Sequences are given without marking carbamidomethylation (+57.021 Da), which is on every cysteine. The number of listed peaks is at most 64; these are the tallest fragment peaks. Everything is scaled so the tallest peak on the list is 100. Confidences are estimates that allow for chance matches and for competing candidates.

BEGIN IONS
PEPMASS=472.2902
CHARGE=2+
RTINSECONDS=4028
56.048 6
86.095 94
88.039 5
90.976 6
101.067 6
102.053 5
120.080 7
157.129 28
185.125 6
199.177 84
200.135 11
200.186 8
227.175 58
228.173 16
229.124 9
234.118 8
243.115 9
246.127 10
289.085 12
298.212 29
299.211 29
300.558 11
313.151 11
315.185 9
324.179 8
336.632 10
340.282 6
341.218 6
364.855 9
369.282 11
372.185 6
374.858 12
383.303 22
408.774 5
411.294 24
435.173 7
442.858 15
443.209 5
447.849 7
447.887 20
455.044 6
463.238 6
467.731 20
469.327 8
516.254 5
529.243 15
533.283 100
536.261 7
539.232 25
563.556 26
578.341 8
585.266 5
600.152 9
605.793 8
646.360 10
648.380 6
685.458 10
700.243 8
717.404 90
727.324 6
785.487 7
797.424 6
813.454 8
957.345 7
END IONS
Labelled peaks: y4 (533.283) | y5 +I (646.360) | y6 +A (717.404) | b2 +LL (227.175) | b3 +A (298.212) | b4 +I (411.294) | y4-NH3 (516.254) | y7-NH3 (813.454) | a2 (199.177) | a4 (383.303) | imm(L/I) (86.095) | imm(F) (120.080)
Match: LLAIPNFR, moderate, 80%
Measured neutral mass: 942.566 Da

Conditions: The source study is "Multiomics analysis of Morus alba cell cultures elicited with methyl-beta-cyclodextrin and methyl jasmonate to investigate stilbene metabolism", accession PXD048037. Species: Morus alba. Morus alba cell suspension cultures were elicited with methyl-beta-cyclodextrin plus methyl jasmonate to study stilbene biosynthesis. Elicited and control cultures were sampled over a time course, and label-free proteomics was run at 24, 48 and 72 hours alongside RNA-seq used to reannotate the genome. Conditions of this sample: material: suspension culture cells; extract: total protein, phenol extraction, tryptic digest; treatment: control (unelicited); time: 24 h. Protein cleavage by trypsin. MS2 spectra: CID, acquired on 6550 iFunnel Q-TOF LC/MS.